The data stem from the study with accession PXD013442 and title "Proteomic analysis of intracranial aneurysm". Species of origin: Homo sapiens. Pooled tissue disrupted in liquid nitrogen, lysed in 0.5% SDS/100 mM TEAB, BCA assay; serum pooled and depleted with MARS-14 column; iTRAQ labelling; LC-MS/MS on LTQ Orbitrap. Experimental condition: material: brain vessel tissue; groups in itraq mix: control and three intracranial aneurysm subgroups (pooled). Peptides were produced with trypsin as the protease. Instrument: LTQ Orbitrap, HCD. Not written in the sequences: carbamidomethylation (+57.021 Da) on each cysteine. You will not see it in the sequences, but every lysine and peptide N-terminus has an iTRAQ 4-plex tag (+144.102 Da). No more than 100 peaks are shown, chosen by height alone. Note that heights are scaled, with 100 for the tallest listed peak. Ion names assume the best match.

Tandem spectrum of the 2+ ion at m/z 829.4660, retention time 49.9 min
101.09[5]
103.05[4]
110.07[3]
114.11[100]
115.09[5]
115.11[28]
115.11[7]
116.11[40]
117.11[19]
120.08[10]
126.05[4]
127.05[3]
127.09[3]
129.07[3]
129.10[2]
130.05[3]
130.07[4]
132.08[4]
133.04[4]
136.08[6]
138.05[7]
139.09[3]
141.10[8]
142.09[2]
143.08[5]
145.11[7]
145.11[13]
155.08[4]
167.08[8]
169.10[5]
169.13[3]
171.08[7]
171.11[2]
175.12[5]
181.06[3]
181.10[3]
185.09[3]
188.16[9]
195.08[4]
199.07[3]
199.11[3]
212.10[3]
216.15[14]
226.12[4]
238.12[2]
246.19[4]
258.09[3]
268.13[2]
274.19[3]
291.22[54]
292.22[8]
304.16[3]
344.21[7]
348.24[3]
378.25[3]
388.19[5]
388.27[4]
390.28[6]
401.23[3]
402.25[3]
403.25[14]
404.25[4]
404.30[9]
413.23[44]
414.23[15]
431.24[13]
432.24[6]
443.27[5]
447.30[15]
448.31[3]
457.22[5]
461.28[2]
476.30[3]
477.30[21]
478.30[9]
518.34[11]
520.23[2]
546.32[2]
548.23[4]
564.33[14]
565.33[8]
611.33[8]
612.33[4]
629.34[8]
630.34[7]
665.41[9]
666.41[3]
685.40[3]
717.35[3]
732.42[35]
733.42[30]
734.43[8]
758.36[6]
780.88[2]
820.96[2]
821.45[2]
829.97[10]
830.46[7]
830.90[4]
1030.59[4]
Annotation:
  291.22 y1
  477.30 y2
  564.33 y3
  732.42 y5
  216.15 b1
  344.21 b2
  431.24 b3
  629.34 b5
  274.19 y1-NH3
  546.32 y3-H2O
  413.23 b3-H2O
  611.33 b5-H2O
  188.16 a1
  403.25 a3
  820.96 p-NH3 2+
  141.10 int PA-CO
  167.08 int SP-H2O
  169.10 int PA
  171.11 int PT-CO
  181.10 int PT-H2O
  185.09 int SP
  199.11 int PT
  114.11 tag reporter
  115.11 tag reporter
  115.11 tag reporter
  116.11 tag reporter
  117.11 tag reporter
  292.22 y1 iso1
  404.25 a3 iso1
  414.23 b3-H2O iso1
  432.24 b3 iso1
  478.30 y2 iso1
  565.33 y3 iso1
  612.33 b5-H2O iso1
  733.42 y5 iso1
  734.43 y5 iso2
Proposed peptides:
1) AQSPTPSLPASWK (very likely)
Molecular formula: C70[13C]6H120N18[15N]2O21
Intensity explained: 65%
Bond coverage: 8 of 12
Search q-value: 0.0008